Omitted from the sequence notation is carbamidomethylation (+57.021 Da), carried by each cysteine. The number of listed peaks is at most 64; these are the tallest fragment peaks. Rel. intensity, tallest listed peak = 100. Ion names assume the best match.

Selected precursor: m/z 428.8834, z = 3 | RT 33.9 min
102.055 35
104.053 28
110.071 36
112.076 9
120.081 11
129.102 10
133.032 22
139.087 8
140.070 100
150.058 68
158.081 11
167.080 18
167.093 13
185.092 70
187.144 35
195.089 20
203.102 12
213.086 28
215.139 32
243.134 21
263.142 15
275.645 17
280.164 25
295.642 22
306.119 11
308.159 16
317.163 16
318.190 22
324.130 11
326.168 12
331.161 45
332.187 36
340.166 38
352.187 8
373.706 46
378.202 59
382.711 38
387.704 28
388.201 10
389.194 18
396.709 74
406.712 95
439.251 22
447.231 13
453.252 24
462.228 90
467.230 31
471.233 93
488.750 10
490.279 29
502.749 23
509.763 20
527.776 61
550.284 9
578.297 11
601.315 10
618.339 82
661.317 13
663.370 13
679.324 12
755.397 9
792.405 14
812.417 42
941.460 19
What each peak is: 150.058 y1, 263.142 y2, 490.279 y4, 618.339 y5, 755.397 y6, 378.202 y6²⁺, 812.417 y7, 406.712 y7²⁺, 941.460 y8, 471.233 y8²⁺, 527.776 y9²⁺, 352.187 y9³⁺, 578.297 y10²⁺, 601.315 y5-NH3, 462.228 y8-H2O²⁺, 213.086 b2-H2O, 326.168 b3-H2O, 467.230 b8-H2O²⁺, 502.749 b9-H2O²⁺, 102.055 a1, 203.102 a2, 187.144 internal TL-CO, 215.139 internal TL, 243.134 internal LE, 306.119 internal EGH-H2O, 324.130 internal EGH, 104.053 M immonium, 110.071 H immonium
ID: ETLEGHQRAIM
Confidence: 99%
PTMs: none | Chemical formula: C53H89N17O18S | Explained intensity: 53% | Bonds covered: 9 of 10 | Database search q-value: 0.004 | Species: Homo sapiens

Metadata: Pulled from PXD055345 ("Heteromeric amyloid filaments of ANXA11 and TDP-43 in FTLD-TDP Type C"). The sample was taken from Homo sapiens. Sample conditions: material: prefrontal cortex, sarkosyl-insoluble filament extract; clinical group: FTLD-TDP type C; extract: sarkosyl-insoluble, chymotrypsin digest; fraction: 1. Proteolytic enzyme: chymotrypsin. Mass spectrometer: Q Exactive Plus. Fragmentation method: HCD.